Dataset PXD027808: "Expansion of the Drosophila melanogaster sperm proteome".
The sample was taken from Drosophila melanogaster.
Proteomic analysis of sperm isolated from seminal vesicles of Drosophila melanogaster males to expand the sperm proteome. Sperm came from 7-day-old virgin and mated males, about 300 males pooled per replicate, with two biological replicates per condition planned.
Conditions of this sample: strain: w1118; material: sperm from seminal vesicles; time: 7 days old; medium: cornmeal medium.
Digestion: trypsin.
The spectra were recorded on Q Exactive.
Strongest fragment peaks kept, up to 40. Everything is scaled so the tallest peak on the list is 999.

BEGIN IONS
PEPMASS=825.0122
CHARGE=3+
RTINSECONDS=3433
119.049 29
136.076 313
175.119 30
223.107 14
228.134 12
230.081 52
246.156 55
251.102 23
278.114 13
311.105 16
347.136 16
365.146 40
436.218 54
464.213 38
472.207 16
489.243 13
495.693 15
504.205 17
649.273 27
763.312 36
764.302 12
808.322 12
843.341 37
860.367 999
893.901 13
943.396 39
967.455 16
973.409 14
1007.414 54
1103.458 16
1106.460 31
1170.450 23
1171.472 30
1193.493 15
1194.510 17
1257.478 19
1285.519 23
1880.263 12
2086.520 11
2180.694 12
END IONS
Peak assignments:
| m/z | ion |
|---|---|
| 175.119 | y1 |
| 246.156 | y2 |
| 489.243 | y4 |
| 649.273 | y5 |
| 763.312 | y6 |
| 860.367 | y7 |
| 1007.414 | y8 |
| 504.205 | y8++ |
| 1170.450 | y9 |
| 251.102 | b2 |
| 365.146 | b3 |
| 464.213 | b4 |
| 1103.458 | b9 |
| 843.341 | y7-NH3 |
| 472.207 | y8-CH4SO++ |
| 495.693 | y8-NH3++ |
| 1193.493 | y10-CH4SO |
| 347.136 | b3-H2O |
| 808.322 | b7-H2O |
| 223.107 | a2 |
| 436.218 | a4 |
| 228.134 | int NL |
| 278.114 | int YN |
| 311.105 | int YM[+15.9949] |
| 136.076 | imm. Y |
Putative IDs:
1. YSNVC[+57.0215]TTYNLSYM[+15.9949]PNC[+57.0215]NEAR, 99%
Calculated mass: 2472.0144 Da
Precursor error: +0.1 ppm
Backbone bonds with an ion: 12 of 19
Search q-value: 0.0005
Taxon: Drosophila melanogaster
Neutral mass: 2472.015 Da